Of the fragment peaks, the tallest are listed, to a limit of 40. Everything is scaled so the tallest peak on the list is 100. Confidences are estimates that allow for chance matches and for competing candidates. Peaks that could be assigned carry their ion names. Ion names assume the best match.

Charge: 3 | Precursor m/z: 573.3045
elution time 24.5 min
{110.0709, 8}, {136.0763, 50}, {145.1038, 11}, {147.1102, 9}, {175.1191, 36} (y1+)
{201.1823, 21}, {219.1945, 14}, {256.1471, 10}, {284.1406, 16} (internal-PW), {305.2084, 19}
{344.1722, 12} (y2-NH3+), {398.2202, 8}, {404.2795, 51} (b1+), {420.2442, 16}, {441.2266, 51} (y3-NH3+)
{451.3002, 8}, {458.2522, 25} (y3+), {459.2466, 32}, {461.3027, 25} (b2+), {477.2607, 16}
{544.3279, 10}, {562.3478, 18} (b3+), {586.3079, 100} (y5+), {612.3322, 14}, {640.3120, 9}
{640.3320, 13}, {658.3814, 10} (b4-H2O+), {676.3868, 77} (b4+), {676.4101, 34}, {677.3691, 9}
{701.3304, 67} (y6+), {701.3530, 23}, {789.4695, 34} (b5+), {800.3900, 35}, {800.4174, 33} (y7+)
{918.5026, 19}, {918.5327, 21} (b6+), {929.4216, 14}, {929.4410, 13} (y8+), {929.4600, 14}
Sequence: (itraq8)-VGTNLEVDGAPWR
Estimated probability: 0.99
Other possibilities: none
Theoretical neutral mass: 1716.9102 Da
Share of listed intensity explained: 59%
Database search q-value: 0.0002
Order not fixed by the main ion series: G9-A10, P11-W12

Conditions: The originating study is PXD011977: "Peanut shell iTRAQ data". The origin of the sample is Arachis hypogaea. Recorded for this sample: run type: fraction series; material: shell; extract: high-pH reversed-phase peptide fraction; itraq channels: mixed treatment conditions. Digestion was done with trypsin. Measured on TripleTOF 5600.